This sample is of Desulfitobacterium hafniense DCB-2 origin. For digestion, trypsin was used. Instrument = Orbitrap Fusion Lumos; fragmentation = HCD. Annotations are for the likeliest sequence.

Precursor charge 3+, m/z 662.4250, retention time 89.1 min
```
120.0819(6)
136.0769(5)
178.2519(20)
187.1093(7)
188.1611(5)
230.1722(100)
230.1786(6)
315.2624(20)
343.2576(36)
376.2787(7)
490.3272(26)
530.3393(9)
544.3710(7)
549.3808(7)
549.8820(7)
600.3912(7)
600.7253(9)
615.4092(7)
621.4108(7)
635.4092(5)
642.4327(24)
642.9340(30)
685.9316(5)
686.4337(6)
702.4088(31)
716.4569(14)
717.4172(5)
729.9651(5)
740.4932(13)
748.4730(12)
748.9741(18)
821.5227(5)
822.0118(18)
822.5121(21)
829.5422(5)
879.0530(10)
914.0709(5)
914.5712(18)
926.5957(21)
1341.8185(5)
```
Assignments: 187.1093 -> y2, 544.3710 -> y3, 615.4092 -> y4, 716.4569 -> y5, 829.5422 -> y6, 926.5957 -> y7, 642.4327 -> y8(2+), 748.4730 -> y10(2+), 822.0118 -> y11(2+), 343.2576 -> b1, 490.3272 -> b2, 702.4088 -> b4, 530.3393 -> b5(2+), 635.4092 -> b7(2+), 685.9316 -> b8(2+), 315.2624 -> a1, 717.4172 -> int FPDK(+229.16), 740.4932 -> int PITAK(+229.16), 120.0819 -> immonium F, 230.1722 -> whole tag, 642.9340 -> y8(2+)+i, 686.4337 -> b8(2+)+i, 748.9741 -> y10(2+)+i, 822.5121 -> y11(2+)+i
Candidates, best first:
* (+229.16)-IFPDK(+229.16)PITAK(+229.16)PA (prob. 99%)
Mods: a TMT 6/10/11-plex tag on the N-terminus, a TMT 6/10/11-plex tag on K5 and a TMT 6/10/11-plex tag on K10 | Formula: C86[13C]12H160N17[15N]3O22 | Calculated mass: 1984.2330 Da | Mass error: +10.2 ppm | Bonds covered: 9 of 11 | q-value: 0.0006 | Protein match: Large ribosomal subunit protein uL16 (rplP, B8G1X3) | Location: 68-79 | Protein's organism: Desulfitobacterium hafniense | Termini: one end was not made by the enzyme